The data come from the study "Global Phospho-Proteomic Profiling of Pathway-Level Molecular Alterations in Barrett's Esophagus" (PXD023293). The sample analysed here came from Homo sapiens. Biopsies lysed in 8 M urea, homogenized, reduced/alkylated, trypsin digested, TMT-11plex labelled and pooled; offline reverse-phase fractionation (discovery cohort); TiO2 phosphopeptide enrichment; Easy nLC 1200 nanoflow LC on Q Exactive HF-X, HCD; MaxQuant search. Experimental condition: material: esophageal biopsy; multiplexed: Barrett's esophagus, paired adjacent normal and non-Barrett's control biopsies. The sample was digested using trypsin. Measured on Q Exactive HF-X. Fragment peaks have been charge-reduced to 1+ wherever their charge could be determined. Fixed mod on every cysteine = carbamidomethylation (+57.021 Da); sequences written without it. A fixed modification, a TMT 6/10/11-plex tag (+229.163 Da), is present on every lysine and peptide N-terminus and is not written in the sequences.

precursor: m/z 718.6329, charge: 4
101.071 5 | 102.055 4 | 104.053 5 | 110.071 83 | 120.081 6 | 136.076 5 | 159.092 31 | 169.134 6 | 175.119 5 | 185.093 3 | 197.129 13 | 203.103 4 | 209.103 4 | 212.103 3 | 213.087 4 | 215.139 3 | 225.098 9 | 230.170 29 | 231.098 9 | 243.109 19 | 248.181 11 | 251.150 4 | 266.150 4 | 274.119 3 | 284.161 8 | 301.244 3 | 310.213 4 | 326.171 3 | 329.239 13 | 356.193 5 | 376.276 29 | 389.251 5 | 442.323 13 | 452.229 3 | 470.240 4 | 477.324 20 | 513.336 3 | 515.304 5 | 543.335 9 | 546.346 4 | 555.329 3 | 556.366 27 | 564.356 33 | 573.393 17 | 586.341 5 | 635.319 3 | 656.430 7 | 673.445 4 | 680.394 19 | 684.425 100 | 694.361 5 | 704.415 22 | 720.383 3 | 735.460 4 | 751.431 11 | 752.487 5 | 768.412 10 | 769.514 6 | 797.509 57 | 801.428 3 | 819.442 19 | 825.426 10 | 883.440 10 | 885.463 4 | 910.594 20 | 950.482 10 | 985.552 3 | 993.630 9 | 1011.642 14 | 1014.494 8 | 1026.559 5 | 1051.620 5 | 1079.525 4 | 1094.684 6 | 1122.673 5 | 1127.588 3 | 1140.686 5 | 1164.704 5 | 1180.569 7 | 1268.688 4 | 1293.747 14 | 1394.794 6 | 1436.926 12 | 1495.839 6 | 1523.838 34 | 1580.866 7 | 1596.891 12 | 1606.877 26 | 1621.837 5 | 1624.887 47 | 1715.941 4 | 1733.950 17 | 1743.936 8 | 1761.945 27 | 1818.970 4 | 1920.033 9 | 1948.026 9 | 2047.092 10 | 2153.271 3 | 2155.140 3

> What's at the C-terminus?
Serine [S].

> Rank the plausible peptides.
TTFDKLETETHWVPVSWLHS (99%)

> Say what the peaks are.
Imm-E: 102.055
Imm-H: 110.071
Imm-F: 120.081
Imm-W: 159.092
y2-H2O: 225.098
cleaved tag: 230.170
y2: 243.109
PVS-H2O internal: 266.150
PVS internal: 284.161
y3: 356.193
PVSW internal: 470.240
b4: 694.361
PVSWLH internal: 720.383
y7: 825.426
b5: 1051.620
b6: 1164.704
b7: 1293.747
b8: 1394.794
a9: 1495.839
b9: 1523.838
a10: 1596.891
b10-H2O: 1606.877
b10: 1624.887
a11: 1733.950
b11-H2O: 1743.936
b11: 1761.945
a12: 1920.033
b12: 1948.026
b13: 2047.092

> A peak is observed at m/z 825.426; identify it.
That's y7 at m/z 825.426, in other words the last 7 residues (PVSWLHS), charge 1+.

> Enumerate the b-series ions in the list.
b4, b5, b6, b7, b8, b9, b10, b11, b12 and b13.